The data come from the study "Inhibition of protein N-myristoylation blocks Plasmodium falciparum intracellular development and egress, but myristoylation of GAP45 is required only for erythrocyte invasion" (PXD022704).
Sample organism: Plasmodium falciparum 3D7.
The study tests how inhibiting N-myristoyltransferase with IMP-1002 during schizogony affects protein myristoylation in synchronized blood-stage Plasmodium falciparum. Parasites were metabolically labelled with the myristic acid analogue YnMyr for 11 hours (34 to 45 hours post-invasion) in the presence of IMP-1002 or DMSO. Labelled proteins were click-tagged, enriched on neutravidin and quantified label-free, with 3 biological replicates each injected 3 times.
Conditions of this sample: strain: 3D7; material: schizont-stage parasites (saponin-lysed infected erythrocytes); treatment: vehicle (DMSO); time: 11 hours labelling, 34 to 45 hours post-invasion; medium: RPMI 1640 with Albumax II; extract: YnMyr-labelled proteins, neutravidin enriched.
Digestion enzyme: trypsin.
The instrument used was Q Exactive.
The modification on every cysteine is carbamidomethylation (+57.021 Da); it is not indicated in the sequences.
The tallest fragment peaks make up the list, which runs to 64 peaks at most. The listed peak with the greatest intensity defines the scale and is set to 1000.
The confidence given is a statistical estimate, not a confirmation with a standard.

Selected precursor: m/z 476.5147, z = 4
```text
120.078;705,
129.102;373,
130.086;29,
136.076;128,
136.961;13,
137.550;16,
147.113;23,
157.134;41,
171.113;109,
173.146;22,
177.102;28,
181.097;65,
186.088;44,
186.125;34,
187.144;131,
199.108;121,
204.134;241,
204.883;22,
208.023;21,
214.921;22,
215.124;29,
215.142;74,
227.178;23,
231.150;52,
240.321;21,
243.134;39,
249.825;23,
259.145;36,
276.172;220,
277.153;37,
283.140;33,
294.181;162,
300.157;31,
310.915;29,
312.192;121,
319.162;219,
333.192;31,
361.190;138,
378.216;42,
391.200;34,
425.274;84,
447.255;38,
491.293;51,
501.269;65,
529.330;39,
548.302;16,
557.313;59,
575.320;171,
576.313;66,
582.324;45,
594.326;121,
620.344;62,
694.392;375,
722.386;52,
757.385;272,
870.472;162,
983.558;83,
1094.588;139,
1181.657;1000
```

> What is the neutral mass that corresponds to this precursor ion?
The expression (m/z − 1.00728) × 4 evaluates to 1902.030 Da.

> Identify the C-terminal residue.
It is lysine (K).

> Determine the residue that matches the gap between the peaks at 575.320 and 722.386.
The match is phenylalanine (F): gap 147.066, residue mass 147.068.

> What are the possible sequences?
FKIEGFPTLLYFKN(deam)GK
Conf.: confident, 99%

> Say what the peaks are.
129.102 = y1-H2O, 130.086 = y1-NH3, 136.076 = immonium Y, 147.113 = y1, 171.113 = int(PT-CO), 181.097 = int(PT-H2O), 186.125 = b3-H2O(2+), 199.108 = int(PT), 204.134 = y2, 227.178 = int(LL), 243.134 = int(IE), 259.145 = b2-NH3, 276.172 = b2, 277.153 = int(LY), 294.181 = int(PTL-H2O), 300.157 = int(IEG), 312.192 = int(PTL), 319.162 = y3, 391.200 = int(FKN(deam)), 425.274 = int(PTLL), 447.255 = y4, 501.269 = b4-NH3, 557.313 = b5-H2O, 575.320 = b5, 582.324 = y10-H2O(2+), 594.326 = y5, 694.392 = a6, 722.386 = b6, 757.385 = y6, 870.472 = y7, 983.558 = y8, 1181.657 = y10

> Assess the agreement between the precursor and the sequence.
Theoretical m/z = 476.5146, thus error = +0.3 ppm.

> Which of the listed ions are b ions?
b2, b5 and b6.

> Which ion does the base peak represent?
Ion: y10. m/z: 1181.657. Corresponds to the last 10 residues (PTLLYFKNGK), charge 1+.

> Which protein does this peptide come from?
Thioredoxin-related protein, putative (PF3D7_1352500, Q8IDH5), residues 95 to 110.